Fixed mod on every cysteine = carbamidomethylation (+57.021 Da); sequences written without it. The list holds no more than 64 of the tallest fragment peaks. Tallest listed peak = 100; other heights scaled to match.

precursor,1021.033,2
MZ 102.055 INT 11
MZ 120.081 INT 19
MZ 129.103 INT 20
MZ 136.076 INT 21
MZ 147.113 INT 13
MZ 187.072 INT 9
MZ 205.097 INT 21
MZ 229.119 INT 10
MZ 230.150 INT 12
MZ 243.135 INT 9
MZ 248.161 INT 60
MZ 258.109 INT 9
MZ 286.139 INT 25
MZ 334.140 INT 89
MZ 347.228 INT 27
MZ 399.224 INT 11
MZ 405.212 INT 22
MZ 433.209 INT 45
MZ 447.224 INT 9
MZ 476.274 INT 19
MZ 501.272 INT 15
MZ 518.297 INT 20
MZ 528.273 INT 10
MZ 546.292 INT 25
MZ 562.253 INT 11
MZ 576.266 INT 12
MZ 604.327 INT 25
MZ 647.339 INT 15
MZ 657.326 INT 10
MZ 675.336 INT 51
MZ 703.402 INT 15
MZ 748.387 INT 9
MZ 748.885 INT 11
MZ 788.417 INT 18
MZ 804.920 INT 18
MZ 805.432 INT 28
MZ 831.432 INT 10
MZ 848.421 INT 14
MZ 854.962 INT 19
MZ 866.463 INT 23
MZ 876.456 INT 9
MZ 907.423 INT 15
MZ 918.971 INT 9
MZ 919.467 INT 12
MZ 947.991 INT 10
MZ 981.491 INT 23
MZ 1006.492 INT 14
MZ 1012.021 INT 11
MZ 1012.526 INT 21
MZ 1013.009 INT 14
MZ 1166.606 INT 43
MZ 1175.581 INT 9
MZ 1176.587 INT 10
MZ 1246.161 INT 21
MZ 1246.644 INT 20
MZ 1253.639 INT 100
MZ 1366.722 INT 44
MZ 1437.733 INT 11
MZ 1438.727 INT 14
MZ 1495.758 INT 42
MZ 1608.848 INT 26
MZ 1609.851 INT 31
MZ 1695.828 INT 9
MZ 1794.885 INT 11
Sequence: FGEVLEISGKDYVQEVTK
Conf.: near certain
Elemental formula: C92H145N21O31
Matched intensity: 79%
Source protein: Phosducin-like protein 3 (PDCL3, Q9H2J4)
Protein positions: 91-108
Labelled peaks: y11 at 1253.64, b3 at 334.14, y2 at 248.16, b6 at 675.34, b4 at 433.21, y12 at 1366.72, y10 at 1166.61, y13 at 1495.76, y14 M+1 at 1609.85, y3 at 347.23, y14 at 1608.85, internal GEV at 286.14, y5 at 604.33, b5 at 546.29, y7 at 866.46, y8 at 981.49, a4 at 405.21, parent-NH3²⁺ at 1012.53, imm Y at 136.08, b2 at 205.10, a5 at 518.30, y1-H2O at 129.10, imm F at 120.08, y4 at 476.27, y14²⁺ at 804.92, b7 at 788.42, y6 at 703.40, a6 at 647.34, b13 M+1 at 1438.73, y1 at 147.11, y2-H2O at 230.15, b13 at 1437.73, parent-H2O²⁺ at 1012.02, y13²⁺ M+1 at 748.89, imm E at 102.06, internal GEVL at 399.22, b6-H2O at 657.33, internal EV at 229.12, y13²⁺ at 748.39, internal LE at 243.14, internal GE at 187.07, internal QE at 258.11

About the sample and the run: The sample derives from Homo sapiens. Conditions of this sample: extract: whole proteome; method: triplex SILAC (light/medium/heavy), basic reversed-phase fractionation, Q Exactive; silac mix: light DMSO, medium lenalidomide 1 uM, heavy lenalidomide 10 uM; fraction: 08. Protease: trypsin. Frag. method: HCD.